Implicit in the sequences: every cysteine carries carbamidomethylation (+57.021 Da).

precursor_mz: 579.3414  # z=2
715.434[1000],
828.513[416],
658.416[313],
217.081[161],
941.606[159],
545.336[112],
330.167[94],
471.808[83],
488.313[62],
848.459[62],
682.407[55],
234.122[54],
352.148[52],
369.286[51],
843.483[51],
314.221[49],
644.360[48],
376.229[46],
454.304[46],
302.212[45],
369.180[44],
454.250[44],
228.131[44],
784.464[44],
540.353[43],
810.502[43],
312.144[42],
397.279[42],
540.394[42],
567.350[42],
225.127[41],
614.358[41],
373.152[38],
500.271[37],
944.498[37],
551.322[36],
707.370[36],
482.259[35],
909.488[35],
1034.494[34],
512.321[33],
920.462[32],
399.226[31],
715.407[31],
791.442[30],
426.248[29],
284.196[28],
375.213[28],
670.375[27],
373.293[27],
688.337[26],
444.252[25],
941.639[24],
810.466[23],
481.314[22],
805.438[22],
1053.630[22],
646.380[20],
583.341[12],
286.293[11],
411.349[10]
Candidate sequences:
1. SELLGLGLLDK [99%]
Chemical formula: C52H92N12O17
Monoisotopic mass: 1156.6703 Da
Precursor mass error: -1.8 ppm
Share of listed intensity explained: 60%
Bond coverage: 6 of 10
Precursor neutral mass: 1156.668 Da
Cleavage: one end was not made by the enzyme
Fragment annotation:
ion	m/z
y4	488.313
y5	545.336
y6	658.416
y7	715.434
y8	828.513
y9	941.606
b2	217.081
b3	330.167
b5	500.271
b7	670.375
y8-H2O	810.502
y10-NH3	1053.630
b5-H2O	482.259
internal LLG	284.196
internal LLGL	397.279
internal GLLD	399.226

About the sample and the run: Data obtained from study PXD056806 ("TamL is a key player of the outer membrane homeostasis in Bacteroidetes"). Taxon: Flavobacterium johnsoniae. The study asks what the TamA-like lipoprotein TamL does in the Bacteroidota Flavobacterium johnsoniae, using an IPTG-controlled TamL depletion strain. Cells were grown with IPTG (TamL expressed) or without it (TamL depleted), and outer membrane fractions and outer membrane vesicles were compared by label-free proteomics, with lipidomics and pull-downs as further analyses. Sample details: medium: CYE medium. Enzyme: trypsin. MS/MS acquired on timsTOF Pro.